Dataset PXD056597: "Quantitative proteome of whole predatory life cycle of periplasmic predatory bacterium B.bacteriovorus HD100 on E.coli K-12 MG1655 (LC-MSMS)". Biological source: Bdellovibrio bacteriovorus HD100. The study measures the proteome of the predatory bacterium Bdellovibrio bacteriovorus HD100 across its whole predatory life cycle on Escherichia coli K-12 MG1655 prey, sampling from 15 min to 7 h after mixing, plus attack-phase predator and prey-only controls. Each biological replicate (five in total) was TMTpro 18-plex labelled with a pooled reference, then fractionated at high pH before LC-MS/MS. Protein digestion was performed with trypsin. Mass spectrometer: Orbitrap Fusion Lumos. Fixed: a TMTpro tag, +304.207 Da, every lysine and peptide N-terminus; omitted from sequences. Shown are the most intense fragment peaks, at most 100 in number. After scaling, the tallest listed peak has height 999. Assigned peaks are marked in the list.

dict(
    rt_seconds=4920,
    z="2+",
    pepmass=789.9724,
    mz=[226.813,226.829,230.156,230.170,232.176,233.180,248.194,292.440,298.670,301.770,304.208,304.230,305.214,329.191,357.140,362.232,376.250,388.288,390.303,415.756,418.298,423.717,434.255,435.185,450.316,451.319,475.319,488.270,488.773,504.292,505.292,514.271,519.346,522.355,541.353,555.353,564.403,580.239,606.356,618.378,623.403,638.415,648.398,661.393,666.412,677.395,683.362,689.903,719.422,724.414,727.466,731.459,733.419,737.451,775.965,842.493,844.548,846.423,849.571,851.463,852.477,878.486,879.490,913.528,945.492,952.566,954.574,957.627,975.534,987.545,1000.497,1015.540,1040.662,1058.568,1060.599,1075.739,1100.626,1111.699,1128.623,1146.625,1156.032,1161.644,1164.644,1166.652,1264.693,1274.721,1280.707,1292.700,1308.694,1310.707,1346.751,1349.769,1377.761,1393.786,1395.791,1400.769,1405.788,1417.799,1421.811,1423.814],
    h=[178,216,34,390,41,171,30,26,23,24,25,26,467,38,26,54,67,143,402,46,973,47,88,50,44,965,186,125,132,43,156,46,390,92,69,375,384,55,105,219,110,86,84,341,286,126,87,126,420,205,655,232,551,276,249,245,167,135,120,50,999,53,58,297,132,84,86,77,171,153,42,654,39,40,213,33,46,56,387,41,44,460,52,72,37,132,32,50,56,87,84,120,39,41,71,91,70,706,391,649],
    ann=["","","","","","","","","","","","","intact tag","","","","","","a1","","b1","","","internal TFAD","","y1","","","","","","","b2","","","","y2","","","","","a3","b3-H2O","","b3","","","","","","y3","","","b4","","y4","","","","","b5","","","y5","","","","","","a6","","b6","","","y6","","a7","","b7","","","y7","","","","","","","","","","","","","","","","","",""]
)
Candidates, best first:
* ITFADYIK	99%
Modified residues: only the fixed ones | Formula: C63[13C]14H121N11[15N]4O19 | Monoisotopic mass: 1577.9314 Da | Cleavages seen: 7 of 7 | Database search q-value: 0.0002 | Precursor neutral mass: 1577.930 Da
Likely also present: EAIIILTAK (2+, m/z 790.52): b2 505.292, y2 522.355, b3 618.378, y3 623.403, b4 731.459, b5 844.548, y5 849.571, b6 957.627, y7 1075.739